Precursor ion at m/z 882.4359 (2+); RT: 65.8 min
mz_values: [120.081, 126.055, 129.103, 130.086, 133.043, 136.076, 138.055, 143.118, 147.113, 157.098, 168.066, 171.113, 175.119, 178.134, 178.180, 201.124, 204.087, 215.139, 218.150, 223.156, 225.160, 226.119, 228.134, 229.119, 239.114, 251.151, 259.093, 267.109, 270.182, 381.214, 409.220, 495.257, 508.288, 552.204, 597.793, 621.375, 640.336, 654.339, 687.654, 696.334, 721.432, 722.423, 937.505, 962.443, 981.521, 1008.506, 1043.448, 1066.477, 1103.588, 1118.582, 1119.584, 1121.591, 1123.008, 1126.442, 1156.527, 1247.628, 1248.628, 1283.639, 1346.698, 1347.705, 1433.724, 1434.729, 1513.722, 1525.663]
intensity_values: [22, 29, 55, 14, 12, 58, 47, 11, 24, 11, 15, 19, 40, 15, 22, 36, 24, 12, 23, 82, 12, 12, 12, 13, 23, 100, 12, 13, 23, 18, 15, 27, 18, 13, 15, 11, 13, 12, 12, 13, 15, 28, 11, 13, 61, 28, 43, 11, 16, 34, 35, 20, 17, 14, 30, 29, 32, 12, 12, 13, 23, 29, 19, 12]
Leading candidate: HLTESQMTDLINYAK (prob. 0.99)
PTMs: none | Formula: C76H122N20O26S | Error: +0.7 ppm | Bonds covered: 10 of 14 | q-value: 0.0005 | Residues whose order the peaks leave open: H1-L2, T3-E4, S5-Q6, T8-D9
Interpreted peaks: 129.103 = y1-18, 130.086 = y1-17, 136.076 = Imm-Y, 147.113 = y1, 201.124 = y2-17, 218.150 = y2, 223.156 = a2, 251.151 = b2, 381.214 = y3, 495.257 = y4, 696.334 = b6, 721.432 = y6, 937.505 = y8, 1043.448 = b9, 1156.527 = b10, 1283.639 = y11, 1513.722 = y13

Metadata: The enzyme used for digestion was trypsin. Fragmentation by HCD; spectra measured on Orbitrap Fusion Lumos.